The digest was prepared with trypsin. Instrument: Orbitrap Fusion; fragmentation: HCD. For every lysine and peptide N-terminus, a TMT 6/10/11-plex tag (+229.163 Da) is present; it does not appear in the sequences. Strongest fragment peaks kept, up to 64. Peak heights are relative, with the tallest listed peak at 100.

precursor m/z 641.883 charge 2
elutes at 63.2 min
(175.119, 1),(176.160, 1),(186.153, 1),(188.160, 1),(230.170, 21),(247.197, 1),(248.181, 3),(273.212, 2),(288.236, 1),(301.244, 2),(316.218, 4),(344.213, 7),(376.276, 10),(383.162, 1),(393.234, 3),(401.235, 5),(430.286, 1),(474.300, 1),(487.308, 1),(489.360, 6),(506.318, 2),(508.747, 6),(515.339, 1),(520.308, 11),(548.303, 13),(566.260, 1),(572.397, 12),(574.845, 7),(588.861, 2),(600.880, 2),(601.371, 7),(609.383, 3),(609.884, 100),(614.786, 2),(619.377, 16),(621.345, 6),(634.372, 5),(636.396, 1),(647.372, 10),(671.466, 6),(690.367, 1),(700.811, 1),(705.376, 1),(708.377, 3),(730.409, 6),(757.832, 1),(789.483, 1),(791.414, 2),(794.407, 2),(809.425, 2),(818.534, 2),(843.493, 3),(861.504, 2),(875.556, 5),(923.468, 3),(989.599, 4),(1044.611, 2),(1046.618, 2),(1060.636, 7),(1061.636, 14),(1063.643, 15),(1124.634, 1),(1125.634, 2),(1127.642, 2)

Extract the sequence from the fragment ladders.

From precursor m/z 641.883 and charge 2+, the neutral mass comes to 1281.751 Da.

The y ions, taken from the C-terminus, build up from water plus a proton (19.018):
y1 376.276: +357.258 = K(+229.16)
y2 489.360: +113.084 = L/I
y3 636.396: +147.036 = M(+15.99)
Remaining mass between the last y ion and MH+: 646.36 = a gap of unknown composition

The b series goes from the N-terminus, and its starting value is a proton (1.007):
b1 344.213: +343.206 = N with the terminal +229.16
b2 401.235: +57.022 = G
b3 548.303: +147.068 = F
b4 647.372: +99.069 = V
b5 794.407: +147.035 = M(+15.99)
From the final b ion to the whole peptide (MH+ minus water): 470.34 = a gap that fits K(+229.16) + L/I (order open)

Peptide: NGFVM[Oxidation]LK | calculated mass: 1281.752 Da. The mass differences alone cannot distinguish L from I.

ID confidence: 99%
Assigned peaks: 230.17 [whole tag] | 316.22 [a1] | 344.21 [b1] | 376.28 [y1] | 401.24 [b2] | 489.36 [y2] | 520.31 [a3] | 548.30 [b3] | 572.40 [y3-CH4SO] | 609.88 [p-CH4SO²⁺] | 619.38 [a4] | 636.40 [y3] | 647.37 [b4] | 671.47 [y4-CH4SO] | 730.41 [b5-CH4SO] | 794.41 [b5] | 818.53 [y5-CH4SO] | 843.49 [b6-CH4SO] | 875.56 [y6-CH4SO]